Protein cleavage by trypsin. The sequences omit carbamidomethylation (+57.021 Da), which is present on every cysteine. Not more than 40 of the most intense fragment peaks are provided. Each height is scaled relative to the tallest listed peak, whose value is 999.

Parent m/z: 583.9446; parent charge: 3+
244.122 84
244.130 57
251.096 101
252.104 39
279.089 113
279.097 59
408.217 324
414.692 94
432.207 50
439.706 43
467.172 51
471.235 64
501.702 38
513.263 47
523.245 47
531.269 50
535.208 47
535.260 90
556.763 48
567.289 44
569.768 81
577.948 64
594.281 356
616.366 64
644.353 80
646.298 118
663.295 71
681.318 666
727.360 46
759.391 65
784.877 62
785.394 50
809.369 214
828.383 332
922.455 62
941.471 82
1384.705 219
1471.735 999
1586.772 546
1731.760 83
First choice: YDSTDKVLFSADGFGK, probability 0.99
Modified residues: none
Molecular formula: C79H116N18O27
Calculated monoisotopic mass: 1748.8257 Da
Error: -7.9 ppm
Matched intensity: 82%
Bond coverage: 10 of 15
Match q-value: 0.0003
Measured neutral mass: 1748.812 Da
Specificity: one end was not made by the enzyme
Identified fragments: internal DK (244.130); a2 (251.096); b2 (279.097); y4 (408.217); y8^2 (414.692); internal STDK (432.207); b4 (467.172); y9^2 (471.235); y5 (523.245); b9^2 (535.260); b10-H2O^2 (569.768); parent-H2O^3 (577.948); y6 (594.281); b12-NH3^2 (663.295); y7 (681.318); y14-H2O^2 (727.360); y15-H2O^2 (784.877); b7 (809.369); y8 (828.383); b8 (922.455); y9 (941.471); y13 (1384.705); y14 (1471.735); y15 (1586.772)